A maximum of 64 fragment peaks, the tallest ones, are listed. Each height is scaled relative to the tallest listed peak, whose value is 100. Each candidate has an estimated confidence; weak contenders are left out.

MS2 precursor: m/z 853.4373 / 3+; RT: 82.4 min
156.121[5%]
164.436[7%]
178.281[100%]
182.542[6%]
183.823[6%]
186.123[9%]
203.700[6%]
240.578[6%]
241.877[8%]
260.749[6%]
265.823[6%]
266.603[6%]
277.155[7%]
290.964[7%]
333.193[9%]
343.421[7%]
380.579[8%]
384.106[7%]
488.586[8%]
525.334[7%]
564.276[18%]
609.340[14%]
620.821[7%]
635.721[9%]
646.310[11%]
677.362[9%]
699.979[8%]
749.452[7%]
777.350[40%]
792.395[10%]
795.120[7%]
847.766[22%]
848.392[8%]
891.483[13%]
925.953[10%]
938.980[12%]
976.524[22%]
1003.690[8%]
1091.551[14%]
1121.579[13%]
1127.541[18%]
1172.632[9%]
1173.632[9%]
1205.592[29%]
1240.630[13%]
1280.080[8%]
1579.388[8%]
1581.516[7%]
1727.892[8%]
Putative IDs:
#1 [-17.0265]-QHFHIMPPVGLLNDPNGVIYWK, probability 90%
Intensity explained: 43%; Cleavages seen: 10 of 21; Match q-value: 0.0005; From protein: Sucrose-6-phosphate hydrolase (sacA, P07819); Location: 30-51; Organism: Bacillus subtilis
Marked peaks: 777.350: b6, 1205.592: y10, 976.524: y8, 847.766: precursor-NH3³⁺, 1127.541: b10, 564.276: b10²⁺, 1091.551: y9, 609.340: y4, 891.483: y16²⁺, 1240.630: b11, 646.310: b5, 925.953: b17²⁺, 677.362: b12²⁺, 333.193: y2, 620.821: b11²⁺, 277.155: IY internal

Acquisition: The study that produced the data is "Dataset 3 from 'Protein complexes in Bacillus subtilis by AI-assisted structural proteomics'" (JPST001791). Source organism: Bacillus subtilis subsp. subtilis str. 168. In-cell crosslinking mass spectrometry with the cleavable crosslinker DSSO was used to map protein-protein interactions in Bacillus subtilis. For this dataset the soluble proteome of crosslinked cells was separated by protein size exclusion chromatography into pools, each digested, with crosslinked peptides enriched and fractionated by cation exchange and peptide size exclusion chromatography before LC-MS; results were used to validate AlphaFold-Multimer models. The sample: strain: 168; material: cells, soluble proteome; treatment: in-cell crosslinking with DSSO; extract: crosslinked peptides enriched by cation exchange and size exclusion chromatography. The protease used was trypsin. Instrument | Orbitrap Fusion Lumos.